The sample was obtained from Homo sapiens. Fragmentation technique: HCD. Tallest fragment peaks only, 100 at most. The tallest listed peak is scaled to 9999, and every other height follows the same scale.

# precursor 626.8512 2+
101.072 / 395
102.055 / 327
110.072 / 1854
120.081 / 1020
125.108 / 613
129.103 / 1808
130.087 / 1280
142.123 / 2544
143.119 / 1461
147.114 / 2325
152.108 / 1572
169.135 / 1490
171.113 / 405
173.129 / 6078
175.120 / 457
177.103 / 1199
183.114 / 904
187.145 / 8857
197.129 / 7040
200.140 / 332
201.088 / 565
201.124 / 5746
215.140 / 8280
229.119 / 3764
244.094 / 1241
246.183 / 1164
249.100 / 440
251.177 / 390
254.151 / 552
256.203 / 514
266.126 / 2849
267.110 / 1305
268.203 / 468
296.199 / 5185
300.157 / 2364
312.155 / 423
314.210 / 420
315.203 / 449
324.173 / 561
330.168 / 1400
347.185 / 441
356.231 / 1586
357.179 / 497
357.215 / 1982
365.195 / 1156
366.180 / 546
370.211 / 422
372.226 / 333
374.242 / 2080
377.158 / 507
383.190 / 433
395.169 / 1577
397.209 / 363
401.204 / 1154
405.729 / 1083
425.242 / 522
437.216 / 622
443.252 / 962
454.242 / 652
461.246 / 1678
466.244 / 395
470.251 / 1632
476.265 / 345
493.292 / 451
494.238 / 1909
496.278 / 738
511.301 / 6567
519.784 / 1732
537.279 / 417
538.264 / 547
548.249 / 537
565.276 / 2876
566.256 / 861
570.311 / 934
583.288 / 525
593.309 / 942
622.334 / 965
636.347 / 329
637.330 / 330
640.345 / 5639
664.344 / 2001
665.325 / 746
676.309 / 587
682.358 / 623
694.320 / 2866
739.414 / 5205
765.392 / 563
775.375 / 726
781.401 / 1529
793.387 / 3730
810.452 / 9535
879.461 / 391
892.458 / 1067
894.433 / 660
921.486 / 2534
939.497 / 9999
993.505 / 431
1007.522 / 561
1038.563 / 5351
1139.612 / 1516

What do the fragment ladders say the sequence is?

For the precursor at m/z 626.8512 in charge state 2+, the neutral mass is 1251.688 Da.

y series, read from the C-terminus, starting from water plus a proton (19.018):
y1 147.114: +128.096 = K
y2 246.183: +99.069 = V
y3 374.242: +128.059 = Q
y4 511.301: +137.059 = H
y5 640.345: +129.044 = E
y6 739.414: +99.069 = V
y7 810.452: +71.038 = A
y8 939.497: +129.045 = E
y9 1038.563: +99.066 = V
y10 1139.612: +101.049 = T
Remaining mass between the last y ion and MH+: 113.08 = L/I

b series (read from the N-terminus; start 1.007, a proton):
b2 215.140: +214.133 = a gap that could be L/I + T
b3 314.210: +99.070 = V
b4 443.252: +129.042 = E
b ion 879.461: +436.209 = an unread stretch
b ion 1007.522: +128.061 = Q
The whole peptide (MH+ - H2O) lies 227.16 above the last b ion, matching a gap that could be K + V

Peptide match LTVEAVEHQVK; calc. mass 1251.682 Da. The steps do not tell L from I, so the letters chosen there are not shown by the ladders.

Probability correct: 99%
Fragment ions: y1 = 147.114; y2 = 246.183; y3 = 374.242; y4 = 511.301; y5 = 640.345; y6 = 739.414; y6 2+ = 370.211; y7 = 810.452; y7 2+ = 405.729; y8 = 939.497; y8 2+ = 470.251; y9 = 1038.563; y9 2+ = 519.784; y10 = 1139.612; y10 2+ = 570.311; b2 = 215.140; b3 = 314.210; b4 = 443.252; b8 = 879.461; b9 = 1007.522; y1-H2O = 129.103; y1-NH3 = 130.087; y3-H2O = 356.231; y3-NH3 = 357.215; y4-H2O = 493.292; y5-H2O = 622.334; y8-H2O = 921.486; y8-H2O 2+ = 461.246; b2-H2O = 197.129; b3-H2O = 296.199; b4-H2O = 425.242; b5-H2O = 496.278; a2 = 187.145; internal-AV-CO = 143.119; internal-AV = 171.113; internal-TV-CO = 173.129; internal-TV-H2O = 183.114; internal-EA = 201.088; internal-TV = 201.124; internal-VE = 229.119; internal-EH-H2O = 249.100; internal-HQ = 266.126; internal-EH = 267.110; internal-VEA = 300.157; internal-TVE-H2O = 312.155; internal-TVE = 330.168; internal-HQV = 365.195; internal-VEH = 366.180; internal-EHQ-H2O = 377.158; internal-EHQ = 395.169; internal-TVEA = 401.204; internal-AVEH = 437.216; internal-VEHQ = 494.238; immonium Q = 101.072; immonium E = 102.055; immonium H = 110.072